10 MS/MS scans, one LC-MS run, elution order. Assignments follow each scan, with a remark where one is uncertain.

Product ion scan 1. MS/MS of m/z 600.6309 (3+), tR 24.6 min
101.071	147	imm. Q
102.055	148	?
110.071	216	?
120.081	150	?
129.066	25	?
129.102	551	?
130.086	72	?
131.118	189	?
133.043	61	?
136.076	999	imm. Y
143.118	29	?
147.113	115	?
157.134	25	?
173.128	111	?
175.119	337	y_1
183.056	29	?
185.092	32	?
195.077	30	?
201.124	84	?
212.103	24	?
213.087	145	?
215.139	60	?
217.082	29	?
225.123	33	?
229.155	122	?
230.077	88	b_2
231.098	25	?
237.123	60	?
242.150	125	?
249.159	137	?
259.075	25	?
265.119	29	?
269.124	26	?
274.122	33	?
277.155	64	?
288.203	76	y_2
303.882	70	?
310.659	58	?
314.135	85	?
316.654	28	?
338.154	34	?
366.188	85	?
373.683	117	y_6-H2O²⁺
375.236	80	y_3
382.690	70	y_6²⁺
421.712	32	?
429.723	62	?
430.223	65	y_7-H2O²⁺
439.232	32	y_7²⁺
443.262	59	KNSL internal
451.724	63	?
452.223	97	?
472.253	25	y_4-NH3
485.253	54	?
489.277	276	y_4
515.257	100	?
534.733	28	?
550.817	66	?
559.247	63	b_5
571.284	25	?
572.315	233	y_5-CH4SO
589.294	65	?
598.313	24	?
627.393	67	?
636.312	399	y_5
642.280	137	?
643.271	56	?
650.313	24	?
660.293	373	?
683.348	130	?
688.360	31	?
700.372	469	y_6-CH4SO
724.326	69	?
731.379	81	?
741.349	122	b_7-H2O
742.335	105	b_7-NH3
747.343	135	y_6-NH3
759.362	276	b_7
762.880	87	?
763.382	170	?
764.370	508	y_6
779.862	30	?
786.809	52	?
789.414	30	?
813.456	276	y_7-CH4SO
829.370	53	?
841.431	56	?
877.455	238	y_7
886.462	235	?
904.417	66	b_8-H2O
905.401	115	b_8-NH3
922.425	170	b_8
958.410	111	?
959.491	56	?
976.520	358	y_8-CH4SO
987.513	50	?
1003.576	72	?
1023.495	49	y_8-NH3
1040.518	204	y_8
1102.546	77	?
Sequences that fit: {"DNSKNSLYLQM[Oxidation]NSLR via the M+1 peak": 0.99}

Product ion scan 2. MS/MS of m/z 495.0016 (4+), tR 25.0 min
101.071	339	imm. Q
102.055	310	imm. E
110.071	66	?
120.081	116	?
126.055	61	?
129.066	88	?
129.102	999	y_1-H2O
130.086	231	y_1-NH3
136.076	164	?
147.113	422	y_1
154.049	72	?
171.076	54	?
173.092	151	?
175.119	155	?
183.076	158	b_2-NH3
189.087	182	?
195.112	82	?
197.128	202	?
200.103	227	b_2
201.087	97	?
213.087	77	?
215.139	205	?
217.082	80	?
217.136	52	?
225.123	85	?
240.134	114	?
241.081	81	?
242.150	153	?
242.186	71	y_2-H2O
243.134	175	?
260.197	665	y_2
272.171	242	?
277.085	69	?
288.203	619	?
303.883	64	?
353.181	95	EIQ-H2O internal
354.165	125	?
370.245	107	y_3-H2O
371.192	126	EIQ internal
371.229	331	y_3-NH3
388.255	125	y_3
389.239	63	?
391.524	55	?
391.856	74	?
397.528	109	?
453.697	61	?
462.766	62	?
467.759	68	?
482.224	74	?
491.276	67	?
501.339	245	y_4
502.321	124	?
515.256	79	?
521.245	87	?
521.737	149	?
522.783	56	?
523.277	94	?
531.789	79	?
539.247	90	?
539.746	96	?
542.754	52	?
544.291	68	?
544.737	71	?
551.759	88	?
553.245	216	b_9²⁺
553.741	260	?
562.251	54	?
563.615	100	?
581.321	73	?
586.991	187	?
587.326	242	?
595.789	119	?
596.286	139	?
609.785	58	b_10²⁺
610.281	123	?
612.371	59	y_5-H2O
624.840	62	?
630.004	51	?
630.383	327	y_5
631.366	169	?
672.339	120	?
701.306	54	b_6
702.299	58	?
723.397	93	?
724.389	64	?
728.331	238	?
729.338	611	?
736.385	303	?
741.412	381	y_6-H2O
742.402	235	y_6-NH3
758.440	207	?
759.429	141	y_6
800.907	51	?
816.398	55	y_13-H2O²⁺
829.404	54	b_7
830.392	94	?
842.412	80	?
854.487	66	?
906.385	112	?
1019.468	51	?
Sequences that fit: {"AQKDEEKM[Oxidation]EIQ[Deamidated]EIQLK": 0.75, "AQ[Deamidated]KDEEKM[Oxidation]EIQEIQLK": 0.05}
The site of the modification is ambiguous.

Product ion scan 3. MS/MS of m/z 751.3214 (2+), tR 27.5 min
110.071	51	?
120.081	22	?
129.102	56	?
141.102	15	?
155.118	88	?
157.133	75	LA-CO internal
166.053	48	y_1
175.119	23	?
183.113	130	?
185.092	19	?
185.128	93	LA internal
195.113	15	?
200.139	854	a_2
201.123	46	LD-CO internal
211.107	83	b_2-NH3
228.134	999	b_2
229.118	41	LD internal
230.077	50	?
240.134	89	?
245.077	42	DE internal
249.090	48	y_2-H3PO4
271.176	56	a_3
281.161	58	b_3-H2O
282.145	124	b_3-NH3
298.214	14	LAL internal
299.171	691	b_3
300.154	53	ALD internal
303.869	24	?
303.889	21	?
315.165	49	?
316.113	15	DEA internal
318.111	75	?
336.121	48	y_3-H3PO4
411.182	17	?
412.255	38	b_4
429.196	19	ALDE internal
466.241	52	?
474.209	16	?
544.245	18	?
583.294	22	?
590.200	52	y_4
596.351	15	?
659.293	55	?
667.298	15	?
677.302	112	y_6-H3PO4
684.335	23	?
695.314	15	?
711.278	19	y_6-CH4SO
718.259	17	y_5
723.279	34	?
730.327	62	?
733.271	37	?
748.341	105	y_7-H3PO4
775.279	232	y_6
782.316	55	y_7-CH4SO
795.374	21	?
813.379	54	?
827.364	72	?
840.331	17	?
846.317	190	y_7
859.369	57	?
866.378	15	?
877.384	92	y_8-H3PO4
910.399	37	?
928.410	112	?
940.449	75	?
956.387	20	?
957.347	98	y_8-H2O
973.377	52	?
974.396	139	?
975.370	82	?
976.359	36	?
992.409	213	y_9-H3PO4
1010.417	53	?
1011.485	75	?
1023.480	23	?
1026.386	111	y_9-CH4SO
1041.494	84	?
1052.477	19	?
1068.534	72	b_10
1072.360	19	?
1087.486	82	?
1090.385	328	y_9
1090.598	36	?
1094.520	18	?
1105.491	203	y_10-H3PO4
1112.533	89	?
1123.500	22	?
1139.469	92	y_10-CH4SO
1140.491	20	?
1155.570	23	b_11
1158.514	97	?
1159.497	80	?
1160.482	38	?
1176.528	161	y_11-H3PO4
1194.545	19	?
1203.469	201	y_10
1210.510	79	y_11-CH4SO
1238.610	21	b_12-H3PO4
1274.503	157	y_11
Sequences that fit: {"NLALDEAGQRST[Phospho]M[Oxidation]": 0.75, "NLALDEAGQRS[Phospho]TM[Oxidation]": 0.25}
The site of the modification is ambiguous.

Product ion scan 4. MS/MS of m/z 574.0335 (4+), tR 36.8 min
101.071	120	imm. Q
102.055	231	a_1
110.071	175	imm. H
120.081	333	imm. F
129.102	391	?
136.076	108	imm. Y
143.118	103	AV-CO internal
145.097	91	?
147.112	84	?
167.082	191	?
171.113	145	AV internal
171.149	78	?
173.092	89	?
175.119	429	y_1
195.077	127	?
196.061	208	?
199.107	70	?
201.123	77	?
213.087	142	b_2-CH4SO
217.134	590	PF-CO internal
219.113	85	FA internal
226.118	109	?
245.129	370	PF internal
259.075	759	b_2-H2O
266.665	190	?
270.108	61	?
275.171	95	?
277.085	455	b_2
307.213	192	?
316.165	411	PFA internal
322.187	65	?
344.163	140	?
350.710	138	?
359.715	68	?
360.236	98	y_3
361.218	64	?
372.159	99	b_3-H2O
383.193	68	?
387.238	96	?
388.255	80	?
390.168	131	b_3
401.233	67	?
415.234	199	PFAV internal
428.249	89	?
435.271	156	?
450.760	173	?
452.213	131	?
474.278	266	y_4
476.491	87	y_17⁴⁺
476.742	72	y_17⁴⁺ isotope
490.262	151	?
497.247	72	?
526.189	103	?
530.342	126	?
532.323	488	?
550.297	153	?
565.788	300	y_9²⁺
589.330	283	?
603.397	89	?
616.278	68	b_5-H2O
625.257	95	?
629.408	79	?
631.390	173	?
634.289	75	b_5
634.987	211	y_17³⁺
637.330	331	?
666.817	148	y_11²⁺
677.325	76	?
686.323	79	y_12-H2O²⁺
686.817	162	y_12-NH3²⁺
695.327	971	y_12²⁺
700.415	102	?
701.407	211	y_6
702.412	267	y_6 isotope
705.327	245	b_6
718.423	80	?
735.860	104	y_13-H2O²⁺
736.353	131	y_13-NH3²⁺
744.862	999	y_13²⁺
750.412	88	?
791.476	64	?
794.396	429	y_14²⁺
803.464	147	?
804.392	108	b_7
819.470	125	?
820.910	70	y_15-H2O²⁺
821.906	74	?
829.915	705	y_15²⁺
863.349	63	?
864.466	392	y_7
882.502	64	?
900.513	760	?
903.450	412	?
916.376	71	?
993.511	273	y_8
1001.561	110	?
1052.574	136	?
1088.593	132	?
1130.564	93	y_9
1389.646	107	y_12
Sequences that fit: {"EM[Oxidation]IPFAVVGSDHEYQVNGKR via the M+1 peak": 0.99}

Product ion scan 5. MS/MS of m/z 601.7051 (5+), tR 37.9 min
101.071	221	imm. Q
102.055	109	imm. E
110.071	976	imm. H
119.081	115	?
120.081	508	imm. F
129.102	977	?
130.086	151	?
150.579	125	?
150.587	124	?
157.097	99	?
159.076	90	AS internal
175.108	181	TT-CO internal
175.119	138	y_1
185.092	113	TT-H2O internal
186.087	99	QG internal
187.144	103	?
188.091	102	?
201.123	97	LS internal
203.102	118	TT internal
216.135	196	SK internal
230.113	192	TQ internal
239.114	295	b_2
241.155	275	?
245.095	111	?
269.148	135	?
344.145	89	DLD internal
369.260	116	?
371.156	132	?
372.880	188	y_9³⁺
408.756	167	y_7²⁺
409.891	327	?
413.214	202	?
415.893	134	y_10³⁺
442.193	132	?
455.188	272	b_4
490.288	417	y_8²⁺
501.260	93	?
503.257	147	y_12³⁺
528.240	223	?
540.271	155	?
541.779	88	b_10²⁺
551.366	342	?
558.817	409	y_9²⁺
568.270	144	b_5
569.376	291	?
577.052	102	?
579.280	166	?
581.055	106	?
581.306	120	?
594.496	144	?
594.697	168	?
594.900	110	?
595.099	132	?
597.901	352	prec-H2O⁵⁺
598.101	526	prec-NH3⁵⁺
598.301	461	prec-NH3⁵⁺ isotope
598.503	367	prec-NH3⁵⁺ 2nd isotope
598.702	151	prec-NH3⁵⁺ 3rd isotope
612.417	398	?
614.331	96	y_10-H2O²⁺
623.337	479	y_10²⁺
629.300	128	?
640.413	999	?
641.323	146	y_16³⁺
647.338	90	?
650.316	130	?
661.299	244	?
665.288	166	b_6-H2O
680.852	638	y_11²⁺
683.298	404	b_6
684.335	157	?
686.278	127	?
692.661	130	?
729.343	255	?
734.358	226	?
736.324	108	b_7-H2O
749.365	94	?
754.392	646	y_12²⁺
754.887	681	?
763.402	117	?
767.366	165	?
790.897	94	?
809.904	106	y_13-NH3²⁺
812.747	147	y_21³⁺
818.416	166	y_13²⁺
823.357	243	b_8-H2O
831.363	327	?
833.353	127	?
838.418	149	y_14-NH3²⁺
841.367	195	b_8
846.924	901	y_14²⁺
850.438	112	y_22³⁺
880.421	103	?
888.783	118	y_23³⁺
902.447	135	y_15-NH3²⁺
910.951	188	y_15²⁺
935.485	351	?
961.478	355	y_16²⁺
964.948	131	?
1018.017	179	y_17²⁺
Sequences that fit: {"HTTDLDASKITQGQFDEHYVLSSRVR via the M+1 peak": 0.99}

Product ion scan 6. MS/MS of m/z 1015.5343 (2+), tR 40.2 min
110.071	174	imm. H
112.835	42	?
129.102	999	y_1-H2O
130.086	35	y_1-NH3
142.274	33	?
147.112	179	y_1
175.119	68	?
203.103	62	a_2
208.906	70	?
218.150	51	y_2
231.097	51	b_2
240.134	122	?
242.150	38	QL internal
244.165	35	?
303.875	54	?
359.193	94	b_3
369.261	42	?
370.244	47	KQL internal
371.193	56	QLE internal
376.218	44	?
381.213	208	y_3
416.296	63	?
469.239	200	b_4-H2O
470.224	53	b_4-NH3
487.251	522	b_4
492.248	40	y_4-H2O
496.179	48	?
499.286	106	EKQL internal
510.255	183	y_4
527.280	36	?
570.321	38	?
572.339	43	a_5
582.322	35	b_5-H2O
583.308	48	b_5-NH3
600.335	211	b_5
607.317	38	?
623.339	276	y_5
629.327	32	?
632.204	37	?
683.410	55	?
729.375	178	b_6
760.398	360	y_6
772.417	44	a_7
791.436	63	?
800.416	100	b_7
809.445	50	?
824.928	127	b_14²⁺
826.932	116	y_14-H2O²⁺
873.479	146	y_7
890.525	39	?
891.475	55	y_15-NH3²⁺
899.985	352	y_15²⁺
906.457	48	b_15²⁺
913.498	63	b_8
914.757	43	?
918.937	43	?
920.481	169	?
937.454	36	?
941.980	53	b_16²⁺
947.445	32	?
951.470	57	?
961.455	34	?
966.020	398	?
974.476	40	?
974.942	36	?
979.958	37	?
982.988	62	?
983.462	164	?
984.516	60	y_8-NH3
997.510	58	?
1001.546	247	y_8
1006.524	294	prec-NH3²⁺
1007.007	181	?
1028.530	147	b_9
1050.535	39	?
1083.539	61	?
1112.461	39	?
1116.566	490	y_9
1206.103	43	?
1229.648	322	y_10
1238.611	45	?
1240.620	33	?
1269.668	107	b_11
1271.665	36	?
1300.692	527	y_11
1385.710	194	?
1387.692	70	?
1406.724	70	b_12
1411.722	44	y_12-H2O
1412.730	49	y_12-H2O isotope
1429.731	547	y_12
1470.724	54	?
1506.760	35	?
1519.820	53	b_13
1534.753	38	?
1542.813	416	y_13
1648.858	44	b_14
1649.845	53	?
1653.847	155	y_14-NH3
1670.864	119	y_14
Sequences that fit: {"TEKQLEAIDQLHLEYAK via the M+1 peak": 0.99}

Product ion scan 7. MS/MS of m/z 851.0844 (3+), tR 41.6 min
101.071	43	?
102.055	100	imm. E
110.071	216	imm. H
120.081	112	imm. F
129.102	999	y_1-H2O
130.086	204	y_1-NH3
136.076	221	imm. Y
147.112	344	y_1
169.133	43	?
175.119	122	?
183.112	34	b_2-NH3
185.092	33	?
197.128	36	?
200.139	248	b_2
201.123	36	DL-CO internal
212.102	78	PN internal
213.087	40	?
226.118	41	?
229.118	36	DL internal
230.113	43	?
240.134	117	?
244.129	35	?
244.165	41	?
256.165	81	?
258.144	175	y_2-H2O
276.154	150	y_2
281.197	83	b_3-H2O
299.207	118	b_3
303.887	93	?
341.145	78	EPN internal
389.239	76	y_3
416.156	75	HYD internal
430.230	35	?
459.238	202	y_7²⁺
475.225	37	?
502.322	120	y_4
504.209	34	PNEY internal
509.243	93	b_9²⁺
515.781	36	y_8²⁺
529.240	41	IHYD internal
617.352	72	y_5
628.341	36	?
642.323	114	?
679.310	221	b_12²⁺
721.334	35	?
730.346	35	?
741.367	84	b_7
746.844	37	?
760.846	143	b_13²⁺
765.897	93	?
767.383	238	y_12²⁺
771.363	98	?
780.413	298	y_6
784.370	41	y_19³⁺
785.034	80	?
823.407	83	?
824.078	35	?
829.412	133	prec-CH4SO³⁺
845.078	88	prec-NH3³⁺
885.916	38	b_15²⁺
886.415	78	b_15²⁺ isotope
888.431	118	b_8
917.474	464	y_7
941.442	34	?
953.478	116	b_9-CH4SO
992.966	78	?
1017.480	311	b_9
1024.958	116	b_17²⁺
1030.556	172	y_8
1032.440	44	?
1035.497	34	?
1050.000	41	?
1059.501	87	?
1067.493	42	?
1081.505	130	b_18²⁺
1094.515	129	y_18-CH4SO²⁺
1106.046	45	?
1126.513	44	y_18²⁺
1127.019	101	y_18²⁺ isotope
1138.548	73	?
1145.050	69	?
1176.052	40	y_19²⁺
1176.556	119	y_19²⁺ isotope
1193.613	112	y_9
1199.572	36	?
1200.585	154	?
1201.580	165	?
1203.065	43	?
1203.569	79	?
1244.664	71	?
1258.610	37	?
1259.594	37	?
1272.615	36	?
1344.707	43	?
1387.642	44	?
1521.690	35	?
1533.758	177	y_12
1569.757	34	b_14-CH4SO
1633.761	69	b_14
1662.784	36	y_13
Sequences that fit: {"AKVAM[Oxidation]SHFEPNEYIHYDLLEK via the M+1 peak": 0.98}

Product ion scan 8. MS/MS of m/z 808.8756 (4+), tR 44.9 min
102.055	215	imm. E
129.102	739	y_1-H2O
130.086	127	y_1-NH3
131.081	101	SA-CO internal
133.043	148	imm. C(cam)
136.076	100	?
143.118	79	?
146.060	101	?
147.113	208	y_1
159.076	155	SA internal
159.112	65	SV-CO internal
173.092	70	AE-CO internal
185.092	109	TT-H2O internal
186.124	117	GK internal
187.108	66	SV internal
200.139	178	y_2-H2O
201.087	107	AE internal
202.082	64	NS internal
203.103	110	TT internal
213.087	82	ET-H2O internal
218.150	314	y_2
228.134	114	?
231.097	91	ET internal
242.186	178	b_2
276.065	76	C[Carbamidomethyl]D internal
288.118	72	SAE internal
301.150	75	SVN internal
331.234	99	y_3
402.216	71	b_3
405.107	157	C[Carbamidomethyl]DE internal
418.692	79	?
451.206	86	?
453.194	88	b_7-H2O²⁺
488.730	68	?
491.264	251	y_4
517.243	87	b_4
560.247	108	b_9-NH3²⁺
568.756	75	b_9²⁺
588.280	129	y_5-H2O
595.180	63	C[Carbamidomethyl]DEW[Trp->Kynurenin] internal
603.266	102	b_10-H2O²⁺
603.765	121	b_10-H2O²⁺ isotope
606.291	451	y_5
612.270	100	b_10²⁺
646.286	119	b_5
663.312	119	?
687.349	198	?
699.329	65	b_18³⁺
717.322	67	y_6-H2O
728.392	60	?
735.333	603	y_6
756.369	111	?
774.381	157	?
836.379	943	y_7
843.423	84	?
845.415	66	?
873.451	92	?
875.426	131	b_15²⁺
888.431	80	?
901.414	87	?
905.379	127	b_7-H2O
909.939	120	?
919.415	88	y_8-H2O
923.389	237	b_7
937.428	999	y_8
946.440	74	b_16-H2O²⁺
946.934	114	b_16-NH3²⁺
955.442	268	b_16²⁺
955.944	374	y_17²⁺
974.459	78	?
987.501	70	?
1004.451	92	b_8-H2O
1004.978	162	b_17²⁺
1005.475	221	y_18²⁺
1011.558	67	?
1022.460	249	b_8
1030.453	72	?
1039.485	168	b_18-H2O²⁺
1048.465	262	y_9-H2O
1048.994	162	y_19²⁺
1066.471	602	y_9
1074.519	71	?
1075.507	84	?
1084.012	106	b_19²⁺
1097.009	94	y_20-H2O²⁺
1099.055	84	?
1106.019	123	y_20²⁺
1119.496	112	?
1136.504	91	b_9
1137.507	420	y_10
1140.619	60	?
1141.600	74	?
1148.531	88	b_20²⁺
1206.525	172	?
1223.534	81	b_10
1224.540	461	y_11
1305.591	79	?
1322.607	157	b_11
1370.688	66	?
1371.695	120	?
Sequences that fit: {"LKC[Carbamidomethyl]DEW[Trp->Kynurenin]SVNSVGKIEC[Carbamidomethyl]VSAETTEDC[Carbamidomethyl]IAK": 0.90}

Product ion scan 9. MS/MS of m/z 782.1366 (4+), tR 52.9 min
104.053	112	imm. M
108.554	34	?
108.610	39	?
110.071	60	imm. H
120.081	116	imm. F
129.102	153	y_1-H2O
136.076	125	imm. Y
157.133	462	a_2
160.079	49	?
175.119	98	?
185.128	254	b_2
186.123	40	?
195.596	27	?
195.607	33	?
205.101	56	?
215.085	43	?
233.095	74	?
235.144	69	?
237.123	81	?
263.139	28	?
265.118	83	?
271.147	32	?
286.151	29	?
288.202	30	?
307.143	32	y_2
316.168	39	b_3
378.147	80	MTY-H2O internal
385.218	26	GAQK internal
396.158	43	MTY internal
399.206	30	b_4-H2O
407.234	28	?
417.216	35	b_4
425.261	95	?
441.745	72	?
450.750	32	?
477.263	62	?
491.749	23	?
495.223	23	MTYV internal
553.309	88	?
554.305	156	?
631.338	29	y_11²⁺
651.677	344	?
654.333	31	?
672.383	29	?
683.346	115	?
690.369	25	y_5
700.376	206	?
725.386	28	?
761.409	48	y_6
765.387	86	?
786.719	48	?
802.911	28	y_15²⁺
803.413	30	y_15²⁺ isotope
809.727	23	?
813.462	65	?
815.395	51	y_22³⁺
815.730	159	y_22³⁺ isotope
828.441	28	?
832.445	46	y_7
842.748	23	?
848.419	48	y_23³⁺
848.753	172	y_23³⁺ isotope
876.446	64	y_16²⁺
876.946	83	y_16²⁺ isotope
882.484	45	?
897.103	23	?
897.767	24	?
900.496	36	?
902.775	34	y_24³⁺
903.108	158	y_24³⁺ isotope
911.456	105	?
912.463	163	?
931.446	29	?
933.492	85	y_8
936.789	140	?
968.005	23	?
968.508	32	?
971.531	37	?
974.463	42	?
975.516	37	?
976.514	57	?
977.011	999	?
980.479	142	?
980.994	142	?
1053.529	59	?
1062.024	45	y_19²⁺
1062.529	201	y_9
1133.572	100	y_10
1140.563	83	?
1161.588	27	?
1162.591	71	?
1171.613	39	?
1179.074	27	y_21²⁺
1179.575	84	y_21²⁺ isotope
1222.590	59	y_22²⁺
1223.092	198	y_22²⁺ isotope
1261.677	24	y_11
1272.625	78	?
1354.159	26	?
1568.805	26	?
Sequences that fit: {"AIMTYVSSFYHAFSGAQKAETAANRIC[Carbamidomethyl]K via the M+3 peak": 0.99}

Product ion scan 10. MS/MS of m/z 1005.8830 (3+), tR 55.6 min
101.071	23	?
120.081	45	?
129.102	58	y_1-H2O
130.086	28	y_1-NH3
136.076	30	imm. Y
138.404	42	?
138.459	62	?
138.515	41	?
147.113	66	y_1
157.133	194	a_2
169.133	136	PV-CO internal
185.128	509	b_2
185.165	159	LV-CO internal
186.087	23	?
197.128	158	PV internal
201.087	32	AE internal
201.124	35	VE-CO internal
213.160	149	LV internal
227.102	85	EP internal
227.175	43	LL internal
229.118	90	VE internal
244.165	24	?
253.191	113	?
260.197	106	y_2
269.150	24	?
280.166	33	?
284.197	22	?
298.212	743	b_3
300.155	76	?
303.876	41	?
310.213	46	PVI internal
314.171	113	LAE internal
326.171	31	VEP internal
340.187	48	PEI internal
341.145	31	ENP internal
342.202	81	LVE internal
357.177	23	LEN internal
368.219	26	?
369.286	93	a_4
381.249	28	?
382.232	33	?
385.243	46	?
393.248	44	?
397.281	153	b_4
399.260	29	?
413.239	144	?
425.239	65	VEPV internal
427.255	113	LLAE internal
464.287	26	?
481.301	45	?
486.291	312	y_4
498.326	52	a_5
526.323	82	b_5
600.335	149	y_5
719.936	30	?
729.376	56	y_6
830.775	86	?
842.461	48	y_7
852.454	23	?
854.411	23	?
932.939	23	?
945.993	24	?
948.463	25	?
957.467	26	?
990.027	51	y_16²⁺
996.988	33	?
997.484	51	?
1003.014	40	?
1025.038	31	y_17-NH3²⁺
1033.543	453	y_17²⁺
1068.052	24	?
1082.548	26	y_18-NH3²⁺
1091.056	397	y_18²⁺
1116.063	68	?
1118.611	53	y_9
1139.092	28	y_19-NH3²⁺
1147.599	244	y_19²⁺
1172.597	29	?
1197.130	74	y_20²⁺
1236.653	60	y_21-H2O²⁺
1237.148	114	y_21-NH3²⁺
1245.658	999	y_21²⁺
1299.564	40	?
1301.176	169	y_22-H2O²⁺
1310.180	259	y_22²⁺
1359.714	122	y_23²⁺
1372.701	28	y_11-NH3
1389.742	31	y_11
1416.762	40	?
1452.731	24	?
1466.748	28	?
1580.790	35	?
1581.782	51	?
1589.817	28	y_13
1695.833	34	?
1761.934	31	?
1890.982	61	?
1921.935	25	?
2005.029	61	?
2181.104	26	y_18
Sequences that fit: {"ALLVEPVIN[Deamidated]SYLLAERDLYLENPEIK": 0.99}

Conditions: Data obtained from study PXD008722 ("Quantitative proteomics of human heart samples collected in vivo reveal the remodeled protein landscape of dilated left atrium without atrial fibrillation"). Material from Homo sapiens was analysed. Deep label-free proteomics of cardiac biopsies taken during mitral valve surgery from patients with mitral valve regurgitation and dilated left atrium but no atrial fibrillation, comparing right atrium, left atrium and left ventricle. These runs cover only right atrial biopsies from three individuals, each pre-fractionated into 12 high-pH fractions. Sample conditions: material: right atrium biopsy; clinical group: mitral valve regurgitation; fraction: 8. Proteolysis was carried out with trypsin. MS2 spectra: HCD, acquired on Q Exactive.